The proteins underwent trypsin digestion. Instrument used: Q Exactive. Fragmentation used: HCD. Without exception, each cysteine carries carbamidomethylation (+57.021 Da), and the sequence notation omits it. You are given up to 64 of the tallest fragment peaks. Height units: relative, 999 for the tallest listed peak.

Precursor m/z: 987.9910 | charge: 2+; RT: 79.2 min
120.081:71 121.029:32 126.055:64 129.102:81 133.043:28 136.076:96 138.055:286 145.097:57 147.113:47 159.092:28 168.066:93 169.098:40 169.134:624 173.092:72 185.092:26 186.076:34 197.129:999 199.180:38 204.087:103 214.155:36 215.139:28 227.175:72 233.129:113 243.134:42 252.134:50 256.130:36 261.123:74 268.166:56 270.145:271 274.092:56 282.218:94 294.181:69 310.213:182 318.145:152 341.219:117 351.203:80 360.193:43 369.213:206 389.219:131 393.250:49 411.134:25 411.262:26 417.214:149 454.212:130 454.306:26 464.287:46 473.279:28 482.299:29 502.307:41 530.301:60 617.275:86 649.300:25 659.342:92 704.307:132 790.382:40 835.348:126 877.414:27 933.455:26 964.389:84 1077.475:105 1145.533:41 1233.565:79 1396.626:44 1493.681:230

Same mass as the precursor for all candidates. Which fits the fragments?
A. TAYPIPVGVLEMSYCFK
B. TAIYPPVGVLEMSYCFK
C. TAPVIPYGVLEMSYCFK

C fits best.

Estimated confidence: confident, 99%
Identified fragments:
ion	m/z
b3	270.145
y12	1493.681
b4	369.213
int. PVI	310.213
int. PYG	318.145
int. PYGV	417.214
y5	704.307
y3	454.212
y6	835.348
a4	341.219
y8	1077.475
imm. Y	136.076
int. PYGVLE	659.342
y4	617.275
y7	964.389
y1-18	129.102
b4-18	351.203
y10	1233.565
b2	173.092
imm. F	120.081
y2	294.181
int. PYGVL	530.301
a2	145.097
int. APV	268.166
b3-18	252.134
y1	147.113
b5-18	464.287
y11	1396.626
b5	482.299
int. VIPY	473.279
imm. C(cam)	133.043
a5	454.306
int. SYC	411.134